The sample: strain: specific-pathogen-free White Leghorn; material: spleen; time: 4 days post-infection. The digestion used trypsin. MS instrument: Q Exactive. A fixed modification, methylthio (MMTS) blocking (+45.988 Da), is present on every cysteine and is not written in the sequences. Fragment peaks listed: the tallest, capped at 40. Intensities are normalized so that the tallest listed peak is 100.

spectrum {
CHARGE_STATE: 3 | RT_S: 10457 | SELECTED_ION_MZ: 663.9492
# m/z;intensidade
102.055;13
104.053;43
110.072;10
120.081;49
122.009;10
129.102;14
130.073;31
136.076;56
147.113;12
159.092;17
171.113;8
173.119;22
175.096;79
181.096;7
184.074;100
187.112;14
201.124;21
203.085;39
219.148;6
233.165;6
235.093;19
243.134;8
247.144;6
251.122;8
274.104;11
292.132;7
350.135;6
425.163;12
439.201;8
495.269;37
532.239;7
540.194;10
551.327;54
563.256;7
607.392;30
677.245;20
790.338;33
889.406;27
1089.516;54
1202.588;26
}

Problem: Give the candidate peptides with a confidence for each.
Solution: MACSEGYLSIVIHDTCR (prob. 0.99)

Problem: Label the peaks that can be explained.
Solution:
425.163  y3
540.194  y4
677.245  y5
790.338  y6
889.406  y7
1089.516  y9
1202.588  y10
203.085  b2
274.104  SEG internal
350.135  EGY internal
102.055  immonium E
104.053  immonium M
110.072  immonium H
136.076  immonium Y

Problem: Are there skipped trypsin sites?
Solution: No, none.